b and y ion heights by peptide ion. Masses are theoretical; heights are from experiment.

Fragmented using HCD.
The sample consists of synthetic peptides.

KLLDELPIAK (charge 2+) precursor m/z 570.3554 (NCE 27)
147.113 -> I=22 y1,
218.150 -> I=32 y2,
242.186 -> I=21 b2,
331.234 -> I=2 y3,
355.270 -> I=10 b3,
405.242 -> I=10 b7^2,
428.287 -> I=36 y4,
449.766 -> I=1 y8^2,
470.297 -> I=16 b4,
506.308 -> I=2 y9^2,
541.371 -> I=12 y5,
599.340 -> I=6 b5,
670.413 -> I=23 y6,
712.424 -> I=27 b6,
785.440 -> I=38 y7,
809.477 -> I=4 b7,
898.524 -> I=100 y8,
922.561 -> I=26 b8,
993.598 -> I=23 b9,
1011.608 -> I=61 y9

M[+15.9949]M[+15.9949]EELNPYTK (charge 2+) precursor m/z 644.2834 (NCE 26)
147.113 -> I=15 y1,
248.160 -> I=29 y2,
295.078 -> I=51 b2,
411.224 -> I=7 y3,
424.121 -> I=17 b3,
508.277 -> I=98 y4,
553.163 -> I=27 b4,
570.766 -> I=10 y9^2,
622.320 -> I=47 y5,
666.247 -> I=19 b5,
735.404 -> I=39 y6,
780.290 -> I=44 b6,
864.446 -> I=68 y7,
877.343 -> I=4 b7,
993.489 -> I=100 y8,
1040.406 -> I=7 b8,
1140.524 -> I=13 y9

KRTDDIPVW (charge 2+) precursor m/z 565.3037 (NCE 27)
205.097 -> I=60 y1,
304.166 -> I=6 y2,
365.198 -> I=5 b6^2,
401.218 -> I=49 y3,
413.725 -> I=75 b7^2,
463.259 -> I=91 b8^2,
501.278 -> I=5 b4,
514.302 -> I=6 y4,
616.305 -> I=36 b5,
729.389 -> I=98 b6,
826.442 -> I=4 b7,
925.510 -> I=100 b8

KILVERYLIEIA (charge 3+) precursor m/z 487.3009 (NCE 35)
203.139 -> I=52 y2,
242.186 -> I=21 b2,
355.270 -> I=10 b3,
370.245 -> I=3 b6^2,
451.777 -> I=19 b7^2,
454.339 -> I=5 b4,
508.319 -> I=95 b8^2,
564.861 -> I=81 b9^2,
629.382 -> I=100 b10^2,
685.924 -> I=3 b11^2,
739.482 -> I=3 b6,
902.546 -> I=5 b7,
1015.630 -> I=17 b8,
1128.714 -> I=6 b9,
1257.757 -> I=21 b10

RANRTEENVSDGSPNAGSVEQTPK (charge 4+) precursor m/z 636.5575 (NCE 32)
147.113 -> I=3 y1,
244.166 -> I=17 y2,
345.213 -> I=6 y3,
351.195 -> I=3 y6^2,
429.215 -> I=1 b7^2,
472.887 -> I=1 b13^3,
473.272 -> I=5 y4,
486.236 -> I=7 b8^2,
505.238 -> I=2 b14^3,
535.771 -> I=7 b9^2,
564.288 -> I=12 y11^2,
566.931 -> I=9 b16^3,
579.286 -> I=5 b10^2,
602.314 -> I=22 y5,
636.800 -> I=50 b11^2,
665.311 -> I=21 b12^2,
693.828 -> I=5 y14^2,
701.383 -> I=14 y6,
708.827 -> I=100 b13^2,
757.353 -> I=1 b14^2,
788.415 -> I=13 y7,
814.375 -> I=24 b15^2,
845.436 -> I=29 y8,
849.893 -> I=4 b16^2,
878.404 -> I=3 b17^2,
908.421 -> I=2 y18^2,
916.473 -> I=12 y9,
921.920 -> I=3 b18^2,
1030.516 -> I=7 y10,
1127.569 -> I=2 y11

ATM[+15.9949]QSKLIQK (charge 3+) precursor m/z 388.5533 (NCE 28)
147.113 -> I=94 y1,
173.092 -> I=24 b2,
251.173 -> I=4 y4^2,
275.171 -> I=27 y2,
388.255 -> I=33 y3,
388.702 -> I=12 b7^2,
422.766 -> I=12 y7^2,
496.284 -> I=92 y8^2,
501.340 -> I=25 y4,
546.808 -> I=100 y9^2,
629.434 -> I=6 y5,
716.466 -> I=28 y6,
844.525 -> I=24 y7

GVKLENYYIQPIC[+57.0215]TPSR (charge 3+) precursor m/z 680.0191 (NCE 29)
175.119 -> I=1 y1,
359.204 -> I=5 y3,
398.276 -> I=1 b4,
402.716 -> I=4 b7^2,
415.713 -> I=19 y7^2,
460.251 -> I=5 y4,
484.248 -> I=4 b8^2,
527.319 -> I=3 b5,
620.282 -> I=19 y5,
641.362 -> I=5 b6,
733.366 -> I=6 y6,
804.425 -> I=20 b7,
830.419 -> I=100 y7,
958.477 -> I=16 y8,
967.488 -> I=18 b8,
1071.562 -> I=5 y9,
1080.572 -> I=8 b9,
1208.631 -> I=5 b10